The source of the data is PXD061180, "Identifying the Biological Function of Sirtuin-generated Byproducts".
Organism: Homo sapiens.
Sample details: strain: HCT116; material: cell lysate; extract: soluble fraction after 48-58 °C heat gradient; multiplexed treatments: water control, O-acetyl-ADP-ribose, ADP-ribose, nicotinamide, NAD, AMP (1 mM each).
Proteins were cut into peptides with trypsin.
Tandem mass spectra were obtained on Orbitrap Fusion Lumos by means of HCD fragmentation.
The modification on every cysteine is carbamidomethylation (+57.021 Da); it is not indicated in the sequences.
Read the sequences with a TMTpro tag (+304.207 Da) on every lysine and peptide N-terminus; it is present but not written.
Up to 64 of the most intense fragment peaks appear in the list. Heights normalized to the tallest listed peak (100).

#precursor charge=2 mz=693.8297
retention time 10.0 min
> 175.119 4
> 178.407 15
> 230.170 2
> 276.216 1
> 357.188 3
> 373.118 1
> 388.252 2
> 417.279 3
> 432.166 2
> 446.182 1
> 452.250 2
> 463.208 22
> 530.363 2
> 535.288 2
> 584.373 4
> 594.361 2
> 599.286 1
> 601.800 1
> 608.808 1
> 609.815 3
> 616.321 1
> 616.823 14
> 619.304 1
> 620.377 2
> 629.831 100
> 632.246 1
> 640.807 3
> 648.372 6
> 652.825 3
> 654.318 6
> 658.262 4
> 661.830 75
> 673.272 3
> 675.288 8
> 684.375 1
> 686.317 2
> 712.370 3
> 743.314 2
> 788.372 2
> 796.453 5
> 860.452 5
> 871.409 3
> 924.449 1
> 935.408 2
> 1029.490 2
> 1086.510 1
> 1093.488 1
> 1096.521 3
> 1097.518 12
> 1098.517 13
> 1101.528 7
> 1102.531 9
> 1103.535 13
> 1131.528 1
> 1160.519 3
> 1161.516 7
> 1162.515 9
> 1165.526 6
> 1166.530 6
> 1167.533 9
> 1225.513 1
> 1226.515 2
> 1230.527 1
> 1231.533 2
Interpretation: M(+15.99)M(+15.99)IPDCQR
Certainty: probable
Modifications: oxidation on M1 and oxidation on M2 | Elemental formula: C49[13C]7H96N14[15N]2O18S3 | Calculated monoisotopic mass: 1385.6426 Da | Mass error: +1.6 ppm | Matched intensity: 32% | Cleavages seen: 5 of 7 | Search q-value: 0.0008 | Order not shown by the fragments: P4-D5, C6-Q7
Peak annotations:
175.12,y1
446.18,y3-NH3
452.25,b1
463.21,y3
535.29,b2-CH4SO
599.29,b2
648.37,b3-CH4SO
658.26,y5-NH3
661.83,p-CH4SO++
675.29,y5
684.38,a3
712.37,b3
788.37,y6
860.45,b5-CH4SO
871.41,y7-CH4SO
924.45,b5
935.41,y7